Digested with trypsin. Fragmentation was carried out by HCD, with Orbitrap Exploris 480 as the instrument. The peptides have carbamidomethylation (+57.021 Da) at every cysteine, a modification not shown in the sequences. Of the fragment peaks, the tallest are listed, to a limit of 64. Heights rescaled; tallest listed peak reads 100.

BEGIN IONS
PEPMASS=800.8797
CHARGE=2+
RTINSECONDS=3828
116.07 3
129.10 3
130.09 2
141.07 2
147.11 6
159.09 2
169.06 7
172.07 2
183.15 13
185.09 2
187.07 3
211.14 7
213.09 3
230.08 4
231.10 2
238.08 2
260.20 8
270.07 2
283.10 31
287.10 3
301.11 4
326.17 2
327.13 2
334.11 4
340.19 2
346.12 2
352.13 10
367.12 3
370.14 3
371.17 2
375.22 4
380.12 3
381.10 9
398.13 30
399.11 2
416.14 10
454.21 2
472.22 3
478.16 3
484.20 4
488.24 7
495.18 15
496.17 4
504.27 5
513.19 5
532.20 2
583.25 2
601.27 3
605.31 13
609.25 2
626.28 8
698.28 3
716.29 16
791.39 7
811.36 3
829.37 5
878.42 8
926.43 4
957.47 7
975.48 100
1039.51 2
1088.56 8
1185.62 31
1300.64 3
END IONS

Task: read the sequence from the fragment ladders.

The 2+ precursor at m/z 800.8797 corresponds to a neutral mass of 1599.745 Da.

y ladder as read from the C-terminus, with water plus a proton (19.018) as the base:
y1 147.11: +128.09 = K
y2 260.20: +113.09 = L/I
y3 375.22: +115.02 = D
y4 504.27: +129.05 = E
y5 605.31: +101.04 = T
y6 791.39: +186.08 = W
y7 878.42: +87.03 = S
y8 975.48: +97.06 = P
y9 1088.56: +113.08 = L/I
y10 1185.62: +97.06 = P
y11 1300.64: +115.02 = D
Going from the last y ion to the whole peptide (MH+): 300.11 = a gap, perhaps H + Y, or N + W

The b ladder begins at 1.007 (a proton) and is read from the N-terminus:
b ion 187.07: +186.06 = a gap, perhaps W, or A + D, or E + G
b ion 301.11: +114.04 = N
b ion 416.14: +115.03 = D
b ion 513.19: +97.05 = P
b ion 626.28: +113.09 = L/I

What the steps support is [186.06]NDPLPSWTEDLK; they leave the rest open. I and L are not distinguished.

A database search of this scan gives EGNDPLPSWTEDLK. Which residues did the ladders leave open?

The gap of 186.06 is EG, calculated 186.064.
The whole peptide comes to 1599.742 Da, against 1599.745 measured.

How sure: near certain
What each peak is: y1 +K at 147.11 | y2 +L at 260.20 | y3 +D at 375.22 | y4 +E at 504.27 | y5 +T at 605.31 | y6 +W at 791.39 | y7 +S at 878.42 | y8 +P at 975.48 | y8 2+ at 488.24 | y9 +L at 1088.56 | y10 +P at 1185.62 | y11 +D at 1300.64 | b2 +EG at 187.07 | b3 +N at 301.11 | b4 +D at 416.14 | b5 +P at 513.19 | b6 +L at 626.28 | y1-H2O at 129.10 | y1-NH3 at 130.09 | y8-H2O at 957.47 | b2-H2O at 169.06 | b3-H2O at 283.10 | b4-H2O at 398.13 | b4-NH3 at 399.11 | b5-H2O at 495.18 | b5-NH3 at 496.17 | b6-NH3 at 609.25 | internal-GN at 172.07 | internal-PL-CO at 183.15 | internal-PS at 185.09 | internal-PL at 211.14 | internal-DP at 213.09 | internal-ND at 230.08 | internal-TE at 231.10 | internal-GND at 287.10 | internal-DPL at 326.17 | internal-NDP at 327.13 | internal-TED at 346.12 | internal-PSW at 371.17 | internal-PSWT at 472.22 | internal-WTED at 532.20 | internal-PSWTE at 601.27 | internal-PSWTED at 716.29 | W immonium at 159.09